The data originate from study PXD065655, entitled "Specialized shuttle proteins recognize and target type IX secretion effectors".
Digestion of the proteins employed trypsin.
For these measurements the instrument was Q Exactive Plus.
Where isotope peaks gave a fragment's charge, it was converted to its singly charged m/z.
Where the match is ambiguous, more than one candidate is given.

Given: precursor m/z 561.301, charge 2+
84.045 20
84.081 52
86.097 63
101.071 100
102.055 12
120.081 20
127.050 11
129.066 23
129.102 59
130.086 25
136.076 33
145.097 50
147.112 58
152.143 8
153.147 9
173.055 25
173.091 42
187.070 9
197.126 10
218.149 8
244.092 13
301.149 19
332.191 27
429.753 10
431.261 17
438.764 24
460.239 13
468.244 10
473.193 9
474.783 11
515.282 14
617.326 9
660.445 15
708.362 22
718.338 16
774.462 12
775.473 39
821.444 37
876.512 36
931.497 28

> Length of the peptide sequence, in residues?
10 residues in total.

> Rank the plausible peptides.
TAQLNYVNAK (almost certain)

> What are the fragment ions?
147.112 is y1+, 218.149 is y2+, 332.191 is y3+, 431.261 is y4+, 708.362 is y6+, 821.444 is y7+, 173.091 is b2+, 301.149 is b3+, 129.102 is y1-H2O+, 130.086 is y1-NH3+, 145.097 is a2+, 84.045 is imm. Q-NH3, 84.081 is imm. K-NH3, 86.097 is imm. L/I, 101.071 is imm. Q, 136.076 is imm. Y